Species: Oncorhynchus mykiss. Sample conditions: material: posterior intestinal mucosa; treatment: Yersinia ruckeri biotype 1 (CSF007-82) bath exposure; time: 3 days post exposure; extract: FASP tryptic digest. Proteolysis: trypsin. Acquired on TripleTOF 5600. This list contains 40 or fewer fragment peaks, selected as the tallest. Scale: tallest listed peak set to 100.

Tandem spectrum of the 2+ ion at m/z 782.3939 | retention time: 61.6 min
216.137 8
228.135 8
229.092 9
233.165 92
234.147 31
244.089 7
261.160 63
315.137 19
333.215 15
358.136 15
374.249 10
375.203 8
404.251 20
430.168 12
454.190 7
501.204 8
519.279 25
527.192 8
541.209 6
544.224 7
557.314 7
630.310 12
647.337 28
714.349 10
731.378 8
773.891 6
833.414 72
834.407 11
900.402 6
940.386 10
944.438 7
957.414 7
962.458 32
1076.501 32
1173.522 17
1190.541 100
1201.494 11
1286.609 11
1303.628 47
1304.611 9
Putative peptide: LFINNEWQDAVSK (99%)
Modifications: none
Theoretical neutral mass: 1562.7729 Da
Matched intensity: 83%
Bonds covered: 10 of 12
Observed mass: 1562.773 Da
Order not shown by the fragments: L1-F2, S12-K13
Fragment matches:
y2-H2O 216.137
internal IN 228.135
internal NN 229.092
a2 233.165
y2 234.147
b2 261.160
y3 333.215
internal NNE 358.136
b3 374.249
internal FIN 375.203
y4 404.251
y5 519.279
y6-NH3 630.310
y6 647.337
b6-NH3 714.349
b6 731.378
parent-NH3^2 773.891
y7 833.414
y8-H2O 944.438
y8 962.458
y9 1076.501
y10-NH3 1173.522
y10 1190.541
y11-NH3 1286.609
y11 1303.628